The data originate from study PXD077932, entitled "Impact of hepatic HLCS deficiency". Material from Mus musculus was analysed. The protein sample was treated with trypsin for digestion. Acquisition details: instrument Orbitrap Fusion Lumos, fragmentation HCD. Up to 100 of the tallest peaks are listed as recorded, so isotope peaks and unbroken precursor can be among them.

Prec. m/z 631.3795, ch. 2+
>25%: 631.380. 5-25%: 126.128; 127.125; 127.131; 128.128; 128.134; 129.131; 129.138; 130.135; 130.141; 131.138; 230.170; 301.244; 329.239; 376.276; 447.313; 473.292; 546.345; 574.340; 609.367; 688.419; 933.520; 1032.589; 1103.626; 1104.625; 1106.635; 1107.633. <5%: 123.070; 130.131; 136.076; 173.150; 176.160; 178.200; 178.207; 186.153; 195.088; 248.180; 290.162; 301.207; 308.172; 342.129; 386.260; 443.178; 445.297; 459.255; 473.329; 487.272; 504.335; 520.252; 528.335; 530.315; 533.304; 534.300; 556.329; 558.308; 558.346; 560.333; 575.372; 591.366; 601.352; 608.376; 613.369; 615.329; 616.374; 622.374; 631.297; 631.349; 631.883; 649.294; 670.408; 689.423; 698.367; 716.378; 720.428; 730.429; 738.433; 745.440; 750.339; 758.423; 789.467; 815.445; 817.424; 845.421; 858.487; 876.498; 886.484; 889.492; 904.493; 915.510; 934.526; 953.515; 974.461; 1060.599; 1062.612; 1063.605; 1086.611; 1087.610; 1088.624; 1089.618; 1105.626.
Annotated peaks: 376.28 is y1 +K[+229.1629], 447.31 is y2 +A, 504.34 is y3 +G, 591.37 is y4 +S, 688.42 is y5 +P, 789.47 is y6 +T, 876.50 is y7 +S, 933.52 is y8 +G, 329.24 is b1 +[+229.1629]-V, 386.26 is b2 +G, 473.29 is b3 +S, 574.34 is b4 +T, 758.42 is b6 +PS, 815.45 is b7 +G, 886.48 is b8 +A, 670.41 is y5-H2O, 858.49 is y7-H2O, 915.51 is y8-H2O, 556.33 is b4-H2O, 301.24 is a1, 445.30 is a3, 546.35 is a4, 730.43 is a6, 622.37 is prec-H2O(2+), 631.38 is prec(2+), 230.17 is tag ion, 126.13 is reporter ion, 127.13 is reporter ion, 127.13 is reporter ion, 128.13 is reporter ion, 128.13 is reporter ion, 129.13 is reporter ion, 129.14 is reporter ion, 130.13 is reporter ion, 130.14 is reporter ion, 130.14 is reporter ion, 131.14 is reporter ion, 631.88 is prec(2+)+i, 689.42 is y5+i, 934.53 is y8+i
Candidates:
  [+229.1629]-VGSTPSGAK[+229.1629] | very strong
Mass error: +0.1 ppm
Share of listed intensity explained: 73%
Bonds covered: 8 of 8
Protein: Signal transducing adapter molecule 2 (Stam2, O88811)
Location: 36-44
Measured neutral mass: 1260.744 Da
Residues whose order the peaks leave open: none